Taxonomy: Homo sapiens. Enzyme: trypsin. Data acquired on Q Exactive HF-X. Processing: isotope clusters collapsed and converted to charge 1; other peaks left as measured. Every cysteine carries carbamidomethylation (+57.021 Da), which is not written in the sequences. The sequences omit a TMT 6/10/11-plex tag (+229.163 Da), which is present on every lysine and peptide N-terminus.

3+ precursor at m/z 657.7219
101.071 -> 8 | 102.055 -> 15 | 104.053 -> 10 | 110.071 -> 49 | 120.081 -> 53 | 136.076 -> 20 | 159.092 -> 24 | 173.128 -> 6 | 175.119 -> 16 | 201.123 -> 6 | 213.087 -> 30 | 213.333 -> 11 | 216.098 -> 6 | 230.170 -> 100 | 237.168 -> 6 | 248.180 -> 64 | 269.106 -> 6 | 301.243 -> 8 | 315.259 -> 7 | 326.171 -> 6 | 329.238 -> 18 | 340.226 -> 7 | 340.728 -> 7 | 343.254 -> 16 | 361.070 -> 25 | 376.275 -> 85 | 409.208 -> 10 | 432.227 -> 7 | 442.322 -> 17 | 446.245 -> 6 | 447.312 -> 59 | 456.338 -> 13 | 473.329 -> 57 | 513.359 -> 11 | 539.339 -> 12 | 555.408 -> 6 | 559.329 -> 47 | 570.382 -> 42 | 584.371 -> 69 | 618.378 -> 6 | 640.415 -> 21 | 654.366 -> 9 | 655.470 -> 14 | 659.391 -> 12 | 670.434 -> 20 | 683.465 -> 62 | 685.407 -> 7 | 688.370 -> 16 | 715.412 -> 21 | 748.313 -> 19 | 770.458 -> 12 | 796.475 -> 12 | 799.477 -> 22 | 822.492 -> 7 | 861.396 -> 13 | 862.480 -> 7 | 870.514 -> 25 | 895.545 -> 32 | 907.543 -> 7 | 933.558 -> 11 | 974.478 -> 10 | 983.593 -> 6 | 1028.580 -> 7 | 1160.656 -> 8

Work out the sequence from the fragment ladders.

Given a precursor m/z of 657.7219 and a charge of 3+, the neutral mass equals 1970.144 Da.

y series, reading in from the C-terminus, initial value water plus a proton (19.018):
y1 376.275: +357.257 = K(+229.16)
y2 447.312: +71.037 = A
y3 584.371: +137.059 = H
y4 715.412: +131.041 = M
y5 862.480: +147.068 = F
The gap from the last y ion to the whole peptide (MH+) is 1108.67, which corresponds to residues not identified by this step

b ladder from the N-terminus, baseline proton = 1.007:
b1 329.238: +328.231 = V with the terminal +229.16
b2 442.322: +113.084 = L/I
b3 513.359: +71.037 = A
b4 570.382: +57.023 = G
b5 683.465: +113.083 = L/I
b7 895.545: +212.080 = a gap that fits D + P (order open)

Given the precursor mass, the b ion at 895.545 and the y ion at 862.480 break bonds that are 214.13 apart: a gap that fits L/I + T (order open)

That gives VLAGL<gap 212.080><gap 214.13>FMHAK; these steps do not settle the rest. Each L may be isoleucine.

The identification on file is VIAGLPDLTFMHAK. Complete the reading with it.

PD accounts for the 212.080 gap (calc. 212.080).
LT accounts for the 214.13 gap (calc. 214.132).
The peptide's calculated mass is 1970.143 Da.

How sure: almost certain
Ion assignments: Imm-M = 104.053; Imm-H = 110.071; Imm-F = 120.081; int. PD = 213.087; cleaved tag = 230.170; int. MH = 269.106; a1 = 301.243; int. LPD = 326.171; b1 = 329.238; y1 = 376.275; b2 = 442.322; y2 = 447.312; b3 = 513.359; b4 = 570.382; y3 = 584.371; a5 = 655.470; b5 = 683.465; y4 = 715.412; y5 = 862.480; b7 = 895.545